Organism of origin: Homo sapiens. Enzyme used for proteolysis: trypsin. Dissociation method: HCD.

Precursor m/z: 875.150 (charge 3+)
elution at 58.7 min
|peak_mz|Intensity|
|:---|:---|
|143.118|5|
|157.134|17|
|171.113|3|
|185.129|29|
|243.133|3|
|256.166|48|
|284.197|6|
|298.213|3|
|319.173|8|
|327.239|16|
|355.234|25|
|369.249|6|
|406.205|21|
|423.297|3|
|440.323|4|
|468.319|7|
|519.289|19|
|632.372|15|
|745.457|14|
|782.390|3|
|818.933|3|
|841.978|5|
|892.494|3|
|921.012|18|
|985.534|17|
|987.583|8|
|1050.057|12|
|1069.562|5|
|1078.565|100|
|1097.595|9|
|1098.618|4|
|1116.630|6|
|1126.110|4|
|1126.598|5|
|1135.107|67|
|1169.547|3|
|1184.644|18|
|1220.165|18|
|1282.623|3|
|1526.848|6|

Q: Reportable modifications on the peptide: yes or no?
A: No reportable modification.

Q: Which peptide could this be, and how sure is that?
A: ALAVLGEEGTRPEALELELLLSSGR (confident, 99%)

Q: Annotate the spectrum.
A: 143.118 = internal-AV-CO | 157.134 = a2 | 171.113 = internal-AV | 185.129 = b2 | 243.133 = internal-LE | 256.166 = b3 | 284.197 = internal-LAV | 319.173 = y3 | 327.239 = a4 | 355.234 = b4 | 406.205 = y4 | 440.323 = a5 | 468.319 = b5 | 519.289 = y5 | 632.372 = y6 | 745.457 = y7 | 818.933 = b16²⁺ | 841.978 = y15²⁺ | 892.494 = y16²⁺ | 921.012 = y17²⁺ | 985.534 = y18²⁺ | 987.583 = y9 | 1050.057 = y19²⁺ | 1069.562 = y20-H2O²⁺ | 1078.565 = y20²⁺ | 1097.595 = b11 | 1098.618 = y10-H2O | 1116.630 = y10 | 1126.110 = y21-H2O²⁺ | 1126.598 = y21-NH3²⁺ | 1135.107 = y21²⁺ | 1184.644 = y22²⁺ | 1220.165 = y23²⁺ | 1526.848 = y14

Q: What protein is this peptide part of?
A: BLOC-2 complex member HPS6 (HPS6, Q86YV9), residues 608 to 632.